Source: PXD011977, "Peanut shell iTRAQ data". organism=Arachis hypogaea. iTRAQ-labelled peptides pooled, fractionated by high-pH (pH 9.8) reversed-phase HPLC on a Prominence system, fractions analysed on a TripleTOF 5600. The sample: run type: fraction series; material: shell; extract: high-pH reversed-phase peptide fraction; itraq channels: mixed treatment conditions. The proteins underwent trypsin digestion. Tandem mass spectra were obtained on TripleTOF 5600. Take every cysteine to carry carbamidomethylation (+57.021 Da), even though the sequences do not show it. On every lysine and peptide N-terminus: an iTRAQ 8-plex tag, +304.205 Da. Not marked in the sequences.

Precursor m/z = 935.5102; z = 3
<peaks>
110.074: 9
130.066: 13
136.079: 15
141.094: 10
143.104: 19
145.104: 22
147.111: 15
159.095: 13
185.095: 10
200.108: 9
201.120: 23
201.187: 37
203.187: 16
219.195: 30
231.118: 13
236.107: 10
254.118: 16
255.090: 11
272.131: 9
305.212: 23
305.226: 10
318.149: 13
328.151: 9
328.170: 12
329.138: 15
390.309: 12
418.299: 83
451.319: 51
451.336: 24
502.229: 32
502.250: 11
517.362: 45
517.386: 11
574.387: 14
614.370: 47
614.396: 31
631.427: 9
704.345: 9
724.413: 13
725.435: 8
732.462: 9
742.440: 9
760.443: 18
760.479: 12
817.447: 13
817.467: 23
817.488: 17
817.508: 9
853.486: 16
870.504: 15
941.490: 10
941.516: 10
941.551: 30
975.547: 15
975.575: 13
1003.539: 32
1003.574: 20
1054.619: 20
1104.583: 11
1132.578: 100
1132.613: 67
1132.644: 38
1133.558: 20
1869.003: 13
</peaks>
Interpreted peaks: 451.319: y1 +K | 614.370: y2 +Y | 742.440: y3 +Q | 870.504: y4 +Q | 941.551: y5 +A | 1054.619: y6 +L | 418.299: b1 +I | 517.362: b2 +V | 574.387: b3 +G | 760.443: b5 +GE | 817.467: b6 +G | 1003.539: b7 +W | 1132.578: b8 +E | 853.486: y4-NH3 | 390.309: a1 | 159.095: imm W | 305.212: whole tag
Top candidate: IVGGEGWEPSSFTVLAQQYK 99%
Mass error: +2.9 ppm | Explained intensity: 42% | Bonds covered: 13 of 19